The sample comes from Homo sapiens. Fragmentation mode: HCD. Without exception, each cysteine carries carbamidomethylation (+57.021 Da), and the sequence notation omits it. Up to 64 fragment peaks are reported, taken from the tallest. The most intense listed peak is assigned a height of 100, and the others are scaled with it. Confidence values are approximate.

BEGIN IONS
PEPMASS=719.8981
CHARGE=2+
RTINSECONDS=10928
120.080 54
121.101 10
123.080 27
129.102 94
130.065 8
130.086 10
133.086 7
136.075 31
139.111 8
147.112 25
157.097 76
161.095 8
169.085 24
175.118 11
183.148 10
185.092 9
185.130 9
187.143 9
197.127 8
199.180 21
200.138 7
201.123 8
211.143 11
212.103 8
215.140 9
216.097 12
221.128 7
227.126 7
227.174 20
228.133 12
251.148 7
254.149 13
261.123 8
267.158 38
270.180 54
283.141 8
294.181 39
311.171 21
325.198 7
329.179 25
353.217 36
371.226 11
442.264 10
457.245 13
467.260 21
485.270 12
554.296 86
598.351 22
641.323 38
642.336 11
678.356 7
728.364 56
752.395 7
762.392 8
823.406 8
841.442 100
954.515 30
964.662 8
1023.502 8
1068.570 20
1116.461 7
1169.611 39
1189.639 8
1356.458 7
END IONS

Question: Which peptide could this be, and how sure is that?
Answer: (carb)-ILTNILSSPYFK [0.99]

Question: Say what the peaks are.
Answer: y7 (841.442) | a1 (129.102) | y4 (554.296) | b1 (157.097) | y6 (728.364) | immonium F (120.080) | b2 (270.180) | y10 (1169.611) | y2 (294.181) | y5 (641.323) | b3-H2O (353.217) | immonium Y (136.075) | y8 (954.515) | y1 (147.112) | internal-LTN (329.179) | b5 (598.351) | b4-H2O (467.260) | internal-IL-CO (199.180) | internal-LTN-H2O (311.171) | y9 (1068.570) | internal-IL (227.174) | y3 (457.245) | internal-NI (228.133) | internal-TN (216.097) | b4 (485.270) | b3 (371.226) | internal-LTNI (442.264) | y1-NH3 (130.086) | internal-SP (185.092) | internal-LT-CO (187.143) | internal-LT (215.140) | internal-LS (201.123) | internal-PY (261.123) | internal-LT-H2O (197.127) | internal-NI-CO (200.138)

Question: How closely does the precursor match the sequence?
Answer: The m/z should be 719.9007 in theory, so the error is -3.6 ppm.

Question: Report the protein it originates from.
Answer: Pre-mRNA-splicing factor 38B (PRPF38B, Q5VTL8), residues 62 to 73.

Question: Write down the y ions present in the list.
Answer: y1, y2, y3, y4, y5, y6, y7, y8, y9 and y10.